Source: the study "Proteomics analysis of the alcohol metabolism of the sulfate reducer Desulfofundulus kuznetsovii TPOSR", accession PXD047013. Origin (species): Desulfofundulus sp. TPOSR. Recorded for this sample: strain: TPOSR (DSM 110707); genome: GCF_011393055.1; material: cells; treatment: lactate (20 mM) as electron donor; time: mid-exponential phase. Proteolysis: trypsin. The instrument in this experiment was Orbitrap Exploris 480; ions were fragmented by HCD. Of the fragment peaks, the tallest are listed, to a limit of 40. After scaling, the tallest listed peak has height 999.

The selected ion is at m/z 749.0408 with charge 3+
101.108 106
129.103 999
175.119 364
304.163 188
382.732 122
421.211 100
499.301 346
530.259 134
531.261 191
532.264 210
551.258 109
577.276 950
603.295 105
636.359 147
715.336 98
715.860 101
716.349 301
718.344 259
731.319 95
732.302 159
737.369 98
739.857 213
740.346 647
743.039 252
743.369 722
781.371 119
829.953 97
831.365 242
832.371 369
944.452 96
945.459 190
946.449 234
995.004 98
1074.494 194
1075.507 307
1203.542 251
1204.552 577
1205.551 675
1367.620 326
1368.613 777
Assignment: QEMAQKVYGTTEDKHPGVAR (90%)
PTMs: none; Elemental formula: C95H153N29O32S; Cleavages seen: 6 of 19; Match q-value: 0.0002; Source protein: sulfate adenylyltransferase (SAMN02745219_03055, A0A1M6L4S9); Residues the ladder does not order: Q1-K6, Y8-D13, P16-A19
What each peak is:
101.108 106 imm K
129.103 999 none
175.119 364 y(1)
304.163 188 none
382.732 122 y(7)²⁺
421.211 100 internal VYGT
499.301 346 y(5)
530.259 134 none
531.261 191 none
532.264 210 none
551.258 109 none
577.276 950 none
603.295 105 none
636.359 147 y(6)
715.336 98 none
715.860 101 y(13)²⁺
716.349 301 b(6)
718.344 259 none
731.319 95 none
732.302 159 none
737.369 98 none
739.857 213 none
740.346 647 none
743.039 252 prec-H2O³⁺
743.369 722 prec-NH3³⁺
781.371 119 none
829.953 97 none
831.365 242 none
832.371 369 none
944.452 96 none
945.459 190 none
946.449 234 none
995.004 98 none
1074.494 194 none
1075.507 307 none
1203.542 251 none
1204.552 577 none
1205.551 675 none
1367.620 326 none
1368.613 777 none